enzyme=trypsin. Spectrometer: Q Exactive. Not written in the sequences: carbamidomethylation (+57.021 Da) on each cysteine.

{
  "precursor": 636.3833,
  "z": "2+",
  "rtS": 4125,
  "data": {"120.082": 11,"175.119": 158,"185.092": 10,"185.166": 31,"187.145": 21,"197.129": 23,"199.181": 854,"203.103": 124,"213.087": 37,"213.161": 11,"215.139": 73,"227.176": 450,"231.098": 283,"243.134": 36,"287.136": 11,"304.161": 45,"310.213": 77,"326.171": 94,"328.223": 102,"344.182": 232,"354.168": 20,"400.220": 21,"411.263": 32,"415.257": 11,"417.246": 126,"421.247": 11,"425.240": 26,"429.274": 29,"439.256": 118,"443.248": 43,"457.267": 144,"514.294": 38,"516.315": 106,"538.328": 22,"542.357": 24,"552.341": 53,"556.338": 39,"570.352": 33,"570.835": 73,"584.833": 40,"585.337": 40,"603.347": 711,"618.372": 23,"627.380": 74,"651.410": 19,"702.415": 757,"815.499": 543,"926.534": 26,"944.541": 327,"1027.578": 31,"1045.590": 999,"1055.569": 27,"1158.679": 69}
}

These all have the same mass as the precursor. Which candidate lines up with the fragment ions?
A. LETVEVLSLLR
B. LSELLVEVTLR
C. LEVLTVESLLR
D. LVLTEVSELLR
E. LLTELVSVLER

The peptide is LLTELVSVLER (E). Matched ions (b and y): 6 for A, 5 for B, 4 for C, 4 for D and 14 for E.

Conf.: near certain
Peaks accounted for: 1045.590 [y9] | 199.181 [a2] | 702.415 [y6] | 603.347 [y5] | 815.499 [y7] | 227.176 [b2] | 944.541 [y8] | 231.098 [internal TE] | 344.182 [internal LTE] | 175.119 [y1] | 457.267 [b4] | 417.246 [y3] | 203.103 [internal TE-CO] | 439.256 [b4-H2O] | 516.315 [y4] | 328.223 [b3] | 326.171 [internal LTE-H2O] | 310.213 [b3-H2O] | 627.380 [parent-H2O^2+] | 215.139 [internal LT] | 570.835 [y10-H2O^2+] | 1158.679 [y10] | 552.341 [b5-H2O] | 304.161 [y2] | 443.248 [internal TELV] | 585.337 [y5-H2O] | 514.294 [y9-H2O^2+] | 213.087 [internal TE-H2O] | 243.134 [internal EL] | 570.352 [b5] | 185.166 [internal LV-CO] | 1027.578 [y9-H2O] | 429.274 [a4] | 926.534 [y8-H2O] | 542.357 [a5] | 197.129 [internal LT-H2O] | 187.145 [internal LT-CO] | 400.220 [y3-NH3] | 651.410 [b6-H2O] | 213.161 [internal LV] | 287.136 [y2-NH3]